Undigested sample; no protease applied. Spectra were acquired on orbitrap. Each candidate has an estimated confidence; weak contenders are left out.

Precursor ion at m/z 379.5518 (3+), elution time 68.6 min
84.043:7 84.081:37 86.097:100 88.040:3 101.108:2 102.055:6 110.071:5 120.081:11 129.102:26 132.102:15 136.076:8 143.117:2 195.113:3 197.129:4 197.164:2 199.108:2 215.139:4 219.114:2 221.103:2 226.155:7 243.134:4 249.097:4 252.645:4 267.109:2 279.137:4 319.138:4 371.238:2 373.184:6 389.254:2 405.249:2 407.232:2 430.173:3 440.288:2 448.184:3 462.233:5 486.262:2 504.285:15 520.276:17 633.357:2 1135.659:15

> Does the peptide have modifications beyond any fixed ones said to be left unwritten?
Yes. Modification(s): oxidation on M8.

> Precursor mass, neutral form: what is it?
1135.634 Da, from (m/z − 1.00728) × 3.

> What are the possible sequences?
KYLDIPKM[+15.9949]L
How sure: 99%
Other contenders: none

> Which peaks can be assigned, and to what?
y1 at 132.10, y2 at 279.14, y3 at 407.23, y4 at 504.29, y4^2 at 252.65, b3 at 405.25, b4 at 520.28, b5 at 633.36, y2-CH4SO at 215.14, y4-CH4SO at 440.29, a1 at 101.11, internal PK at 226.16, imm. K-NH3 at 84.08, imm. L/I at 86.10, imm. D at 88.04, imm. Y at 136.08

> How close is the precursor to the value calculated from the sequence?
m/z (calc) = 379.5510; error = +2.2 ppm.